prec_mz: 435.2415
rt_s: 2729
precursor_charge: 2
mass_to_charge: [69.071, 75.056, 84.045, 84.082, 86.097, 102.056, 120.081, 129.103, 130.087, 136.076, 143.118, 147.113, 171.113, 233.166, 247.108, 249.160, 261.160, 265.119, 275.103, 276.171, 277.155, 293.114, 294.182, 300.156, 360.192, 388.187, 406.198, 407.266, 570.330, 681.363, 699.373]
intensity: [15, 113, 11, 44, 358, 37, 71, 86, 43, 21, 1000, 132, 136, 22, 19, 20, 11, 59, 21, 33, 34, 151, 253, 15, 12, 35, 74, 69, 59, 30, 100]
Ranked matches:
1) GIEYLFK [high, 99%]
Mods: none; Chemical formula: C43H64N8O11; Calculated monoisotopic mass: 868.4695 Da; Precursor mass error: -1.2 ppm; Share of listed intensity explained: 94%; Bond coverage: 5 of 6; Protein match: Dihydrolipoyl dehydrogenase (FUG_LOCUS350151, A0A4V6J6T5); Residues: 145-151; Species: Gibberella zeae; Stretches of unproven order: G1-I2
Peak annotations:
| m/z | ion |
|---|---|
| 143.12 | a2 |
| 86.10 | immonium L/I |
| 294.18 | y2 |
| 293.11 | internal EY |
| 171.11 | b2 |
| 147.11 | y1 |
| 699.37 | y5 |
| 129.10 | y1-H2O |
| 406.20 | internal IEY |
| 120.08 | immonium F |
| 407.27 | y3 |
| 265.12 | internal EY-CO |
| 570.33 | y4 |
| 84.08 | immonium K-NH3 |
| 130.09 | y1-NH3 |
| 102.06 | immonium E |
| 388.19 | internal IEY-H2O |
| 277.16 | y2-NH3 |
| 276.17 | y2-H2O |
| 681.36 | y5-H2O |
| 233.17 | internal LF-CO |
| 136.08 | immonium Y |
| 275.10 | internal EY-H2O |
| 300.16 | b3 |
| 261.16 | internal LF |
| 84.05 | immonium E-H2O |

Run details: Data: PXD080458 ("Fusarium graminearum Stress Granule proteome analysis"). The material is from Fusarium graminearum. Sample conditions: extract: stress granule-enriched fraction. Proteolysis: trypsin. Spectra were acquired on Q Exactive.